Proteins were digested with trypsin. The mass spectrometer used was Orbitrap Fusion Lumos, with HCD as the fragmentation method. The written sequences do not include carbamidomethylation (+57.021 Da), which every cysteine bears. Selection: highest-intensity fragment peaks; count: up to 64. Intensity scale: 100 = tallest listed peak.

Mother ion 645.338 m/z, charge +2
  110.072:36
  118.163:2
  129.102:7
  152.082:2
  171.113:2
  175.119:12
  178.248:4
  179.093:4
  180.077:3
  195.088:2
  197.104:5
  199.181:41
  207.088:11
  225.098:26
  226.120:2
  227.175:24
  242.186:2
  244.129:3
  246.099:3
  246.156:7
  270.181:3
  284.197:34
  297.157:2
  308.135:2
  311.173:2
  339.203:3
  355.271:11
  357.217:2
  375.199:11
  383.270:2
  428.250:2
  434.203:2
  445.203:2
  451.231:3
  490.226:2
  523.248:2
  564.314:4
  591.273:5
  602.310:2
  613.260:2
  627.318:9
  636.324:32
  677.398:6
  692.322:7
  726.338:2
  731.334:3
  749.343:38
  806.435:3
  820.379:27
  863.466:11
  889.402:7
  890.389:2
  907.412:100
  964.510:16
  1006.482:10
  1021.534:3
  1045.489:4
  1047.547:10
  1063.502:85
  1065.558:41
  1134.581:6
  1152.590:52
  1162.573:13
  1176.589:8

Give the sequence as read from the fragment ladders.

The precursor's neutral mass is 1288.661 Da, given m/z 645.338 and charge 2+.

y fragments, read from the C-terminus, starting with one water and one proton (19.018):
y1 175.119: +156.101 = R
y2 246.156: +71.037 = A
y3 375.199: +129.043 = E
y4 490.226: +115.027 = D
y5 591.273: +101.047 = T
y6 692.322: +101.049 = T
y7 749.343: +57.021 = G
y8 820.379: +71.036 = A
y9 907.412: +87.033 = S
y10 1006.482: +99.070 = V
y11 1063.502: +57.020 = G
y12 1176.589: +113.087 = L/I
From the final y ion to the full peptide (MH+): 113.08 = L/I

b ladder (N-terminus first), start = proton (1.007):
b2 227.175: +226.168 = maybe L/I + L/I
b3 284.197: +57.022 = G
b4 383.270: +99.073 = V

The peptide comes out as ILGVSAGTTDEAR, calculated mass 1288.662 Da. The masses do not tell L from I, so that choice is not read from the ladders.

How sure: confident, 99%
Matched peaks: 171.11 is internal LG, 175.12 is y(1), 199.18 is a(2), 226.12 is internal GVS-H2O, 227.18 is b(2), 244.13 is internal GVS, 246.16 is y(2), 270.18 is internal LGV, 284.20 is b(3), 355.27 is a(4), 375.20 is y(3), 383.27 is b(4), 445.20 is y(9)-H2O^2, 490.23 is y(4), 523.25 is y(11)-H2O^2, 591.27 is y(5), 692.32 is y(6), 731.33 is y(7)-H2O, 749.34 is y(7), 820.38 is y(8), 889.40 is y(9)-H2O, 890.39 is y(9)-NH3, 907.41 is y(9), 1006.48 is y(10), 1045.49 is y(11)-H2O, 1063.50 is y(11), 1176.59 is y(12)
Probable co-eluting peptide: HSTTGEILFER (2+, m/z 645.33): 225.10 is b(2), 451.23 is y(3), 564.31 is y(4), 613.26 is b(6), 677.40 is y(5), 726.34 is b(7), 863.47 is y(7), 964.51 is y(8), 1065.56 is y(9), 1152.59 is y(10)